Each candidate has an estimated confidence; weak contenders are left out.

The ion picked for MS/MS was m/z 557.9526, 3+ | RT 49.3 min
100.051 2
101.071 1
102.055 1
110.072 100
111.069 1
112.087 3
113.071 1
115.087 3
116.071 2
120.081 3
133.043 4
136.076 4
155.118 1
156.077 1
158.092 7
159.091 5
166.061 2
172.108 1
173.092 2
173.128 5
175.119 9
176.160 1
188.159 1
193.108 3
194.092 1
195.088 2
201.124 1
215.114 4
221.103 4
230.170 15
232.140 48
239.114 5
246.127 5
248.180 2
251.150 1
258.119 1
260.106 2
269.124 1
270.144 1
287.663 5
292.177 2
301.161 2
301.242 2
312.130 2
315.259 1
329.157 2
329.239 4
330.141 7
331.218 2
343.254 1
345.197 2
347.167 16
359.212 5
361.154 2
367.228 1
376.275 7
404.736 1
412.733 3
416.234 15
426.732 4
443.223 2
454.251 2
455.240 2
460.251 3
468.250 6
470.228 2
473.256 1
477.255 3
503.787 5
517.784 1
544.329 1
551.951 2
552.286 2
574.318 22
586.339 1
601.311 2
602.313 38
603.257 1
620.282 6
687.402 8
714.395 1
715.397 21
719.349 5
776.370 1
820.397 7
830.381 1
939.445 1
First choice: [TMT6plex]-EGWIHTVC[Carbamidomethyl]IN[Deamidated]GR
Confidence: 99%
PTMs: a TMT 6/10/11-plex tag on the N-terminus, carbamidomethylation on C8 and deamidation on N10 | Monoisotopic mass: 1670.8402 Da | Precursor error: -2.5 ppm | Protein match: Complement factor H (CFH, P08603) | Residues: 785-796 | Taxon: Homo sapiens
Peaks accounted for: imm H = 110.072; y2 = 232.140; b3 = 602.313; a3 = 574.318; b4 = 715.397; y3 = 347.167; b2 = 416.234; intact tag = 230.170; y1 = 175.119; a4 = 687.402; y1-NH3 = 158.092; y3-NH3 = 330.141; y7 = 820.397; y5 = 620.282; b6-H2O²⁺ = 468.250; b1 = 359.212; y6 = 719.349; imm W = 159.091; TV-CO internal = 173.128; HT internal = 239.114; b5²⁺ = 426.732; y2-NH3 = 215.114; imm C(cam) = 133.043; HT-H2O internal = 221.103; imm R-NH3 = 112.087; y4 = 460.251; b6²⁺ = 477.255; y8-H2O²⁺ = 470.228; VC[Carbamidomethyl] internal = 260.106; TVC[Carbamidomethyl] internal = 361.154; precursor-H2O³⁺ 13C = 552.286; y3-H2O = 329.157; a1 = 331.218; precursor-H2O³⁺ = 551.951; y4-NH3 = 443.223; IH internal = 251.150; imm E = 102.055; y8-H2O = 939.445; b7-H2O²⁺ = 517.784; TV internal = 201.124; y5-NH3 = 603.257

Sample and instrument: Material from Homo sapiens was analysed. Sample details: run type: fraction series; material: corneal stroma tissue (surgical lenticule); clinical group: myopia; tmt channels: low myopia (3 pools) and high myopia (3 pools); fraction: fraction 8. For digestion, trypsin was used. Data were collected with HCD fragmentation on Q Exactive.